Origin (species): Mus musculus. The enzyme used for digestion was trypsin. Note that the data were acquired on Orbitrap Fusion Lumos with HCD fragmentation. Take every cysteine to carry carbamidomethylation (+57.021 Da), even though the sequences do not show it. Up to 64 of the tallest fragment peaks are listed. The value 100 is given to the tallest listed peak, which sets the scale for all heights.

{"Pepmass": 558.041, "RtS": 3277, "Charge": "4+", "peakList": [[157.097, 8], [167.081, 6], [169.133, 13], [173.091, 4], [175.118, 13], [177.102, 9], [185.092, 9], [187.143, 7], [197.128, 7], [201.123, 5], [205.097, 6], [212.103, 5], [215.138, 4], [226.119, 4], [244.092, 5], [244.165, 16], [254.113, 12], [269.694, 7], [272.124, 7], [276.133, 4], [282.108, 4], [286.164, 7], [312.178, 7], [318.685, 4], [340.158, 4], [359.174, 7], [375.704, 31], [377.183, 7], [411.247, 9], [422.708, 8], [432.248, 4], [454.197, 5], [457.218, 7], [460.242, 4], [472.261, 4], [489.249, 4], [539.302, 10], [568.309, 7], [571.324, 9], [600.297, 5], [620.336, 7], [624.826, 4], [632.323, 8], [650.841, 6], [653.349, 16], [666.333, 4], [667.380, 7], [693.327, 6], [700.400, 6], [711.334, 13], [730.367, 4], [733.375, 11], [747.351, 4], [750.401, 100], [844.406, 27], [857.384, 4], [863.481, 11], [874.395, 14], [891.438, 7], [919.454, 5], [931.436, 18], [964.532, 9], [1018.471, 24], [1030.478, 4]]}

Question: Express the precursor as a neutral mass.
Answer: Evaluating 4 × (m/z − 1.00728) gives 2228.135 Da.

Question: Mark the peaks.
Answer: 157.097: int(VG); 173.091: int(AT); 175.118: y1; 177.102: int(GF-CO); 187.143: int(TL-CO); 197.128: int(TL-H2O); 205.097: int(GF); 212.103: int(PN); 215.138: int(TL); 244.092: b2; 276.133: int(GFA); 312.178: y2; 375.704: y6++; 377.183: int(GFAT); 411.247: y3; 432.248: y7++; 454.197: b4-H2O; 539.302: y4; 600.297: b5; 620.336: y11++; 653.349: y5; 711.334: b6-NH3; 733.375: y6-NH3; 750.401: y6; 863.481: y7; 874.395: b7-NH3; 964.532: y8; 1030.478: b9-NH3

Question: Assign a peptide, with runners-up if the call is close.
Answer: QDIDKQYVGFATLPNQVHR
How sure: 0.99
Other candidates: none

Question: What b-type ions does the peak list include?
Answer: b2 and b5.

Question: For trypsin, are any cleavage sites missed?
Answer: Cleavage was missed after K5, for a total of 1.

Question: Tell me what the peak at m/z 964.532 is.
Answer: The peak at m/z 964.532 comes from y8, that is, the last 8 residues (TLPNQVHR), charge 1+.